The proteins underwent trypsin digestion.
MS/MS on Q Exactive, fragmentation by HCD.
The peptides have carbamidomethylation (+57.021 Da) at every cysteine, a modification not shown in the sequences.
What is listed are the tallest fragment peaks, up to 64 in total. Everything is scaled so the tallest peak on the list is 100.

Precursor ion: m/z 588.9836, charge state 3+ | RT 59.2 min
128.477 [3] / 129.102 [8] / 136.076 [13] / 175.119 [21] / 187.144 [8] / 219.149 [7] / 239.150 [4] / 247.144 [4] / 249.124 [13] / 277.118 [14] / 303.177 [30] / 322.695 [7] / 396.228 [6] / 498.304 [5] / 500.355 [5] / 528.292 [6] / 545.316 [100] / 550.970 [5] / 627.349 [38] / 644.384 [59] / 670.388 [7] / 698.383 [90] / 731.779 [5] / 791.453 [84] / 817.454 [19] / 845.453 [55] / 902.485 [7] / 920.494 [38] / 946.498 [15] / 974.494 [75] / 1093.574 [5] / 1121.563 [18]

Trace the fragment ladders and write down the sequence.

With m/z 588.9836 and charge 3+, the precursor has a neutral mass of 1763.929 Da.

The y series is read from the C-terminus and starts from water plus a proton (19.018):
y1 175.119: +156.101 = R
y2 303.177: +128.058 = Q
y ion 545.316: +242.139 = possibly E + L/I, or K + N (order not shown)
y ion 644.384: +99.068 = V
y ion 791.453: +147.069 = F
y ion 920.494: +129.041 = E
End of the y ladder to MH+: 844.44 = residues left unassigned

The b series goes from the N-terminus, and its starting value is a proton (1.007):
b ion 498.304: +497.297 = residues left unassigned
b ion 627.349: +129.045 = E
b ion 698.383: +71.034 = A
b ion 845.453: +147.070 = F
b ion 974.494: +129.041 = E
b ion 1121.563: +147.069 = F

Reading, N- to C-terminus: [gap 497.297]EAFEFV[gap 242.139]QR (unresolved stretches are given as masses).

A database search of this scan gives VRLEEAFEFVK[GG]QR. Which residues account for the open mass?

497.297: VRLE, 497.296 by calculation
242.139: K[GG], 242.138 by calculation
The whole peptide comes to 1763.932 Da, against 1763.929 measured.

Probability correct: 99%
Annotated peaks: y1 = 175.119; int. FV-CO = 219.149; b2-NH3 = 239.150; int. FV = 247.144; int. FE-CO = 249.124; int. FE = 277.118; y2 = 303.177; y4^2 = 322.695; y5^2 = 396.228; b4 = 498.304; y3-NH3 = 528.292; y3 = 545.316; b5 = 627.349; y4 = 644.384; a6 = 670.388; b6 = 698.383; y5 = 791.453; a7 = 817.454; b7 = 845.453; y6-H2O = 902.485; y6 = 920.494; a8 = 946.498; b8 = 974.494; a9 = 1093.574; b9 = 1121.563